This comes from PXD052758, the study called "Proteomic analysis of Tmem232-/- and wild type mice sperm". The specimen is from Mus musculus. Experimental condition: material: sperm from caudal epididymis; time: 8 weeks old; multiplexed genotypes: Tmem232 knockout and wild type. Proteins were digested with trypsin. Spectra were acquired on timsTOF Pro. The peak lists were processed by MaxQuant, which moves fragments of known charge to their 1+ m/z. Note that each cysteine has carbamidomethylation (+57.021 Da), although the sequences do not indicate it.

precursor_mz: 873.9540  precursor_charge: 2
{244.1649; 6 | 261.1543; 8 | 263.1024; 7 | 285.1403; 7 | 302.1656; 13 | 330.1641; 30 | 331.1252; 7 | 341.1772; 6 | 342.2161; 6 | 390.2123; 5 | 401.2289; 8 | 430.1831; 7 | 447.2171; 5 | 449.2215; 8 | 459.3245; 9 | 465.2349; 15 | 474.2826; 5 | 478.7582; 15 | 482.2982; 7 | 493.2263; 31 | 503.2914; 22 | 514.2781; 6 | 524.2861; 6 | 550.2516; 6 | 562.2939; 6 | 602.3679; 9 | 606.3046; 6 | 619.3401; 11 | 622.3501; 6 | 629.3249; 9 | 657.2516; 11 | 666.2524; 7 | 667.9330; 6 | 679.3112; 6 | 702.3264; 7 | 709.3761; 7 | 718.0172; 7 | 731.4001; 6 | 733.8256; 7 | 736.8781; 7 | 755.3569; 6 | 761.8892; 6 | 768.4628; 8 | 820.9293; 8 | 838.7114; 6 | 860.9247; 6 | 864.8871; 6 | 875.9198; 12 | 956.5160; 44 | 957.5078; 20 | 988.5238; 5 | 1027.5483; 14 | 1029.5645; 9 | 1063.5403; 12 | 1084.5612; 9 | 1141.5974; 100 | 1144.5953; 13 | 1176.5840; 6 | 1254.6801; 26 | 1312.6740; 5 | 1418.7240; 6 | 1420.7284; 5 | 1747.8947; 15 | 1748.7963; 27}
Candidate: TDIYIGGAPQEVLQSR
Estimated confidence: confident
Other possibilities: n/a
Modified residues: none
Elemental formula: C76H123N21O26
Calculated mass: 1745.8948 Da
Precursor mass error: -0.8 ppm
Matched intensity: 51%
Cleavages seen: 10 of 15
Species: Mus musculus
Specificity: one end was not made by the enzyme
Stretches of unproven order: T1-I3, P9-Q10, Q14-R16
Peak assignments:
- y3+, 390.2123
- y4+, 503.2914
- y5+, 602.3679
- y6+, 731.4001
- y8+, 956.5160
- y8++, 478.7582
- y9+, 1027.5483
- y9++, 514.2781
- y10+, 1084.5612
- y11+, 1141.5974
- y12+, 1254.6801
- y13++, 709.3761
- b3+, 330.1641
- b4+, 493.2263
- b5+, 606.3046
- y11-H2O++, 562.2939
- y12-NH3++, 619.3401
- a3+, 302.1656
- a4+, 465.2349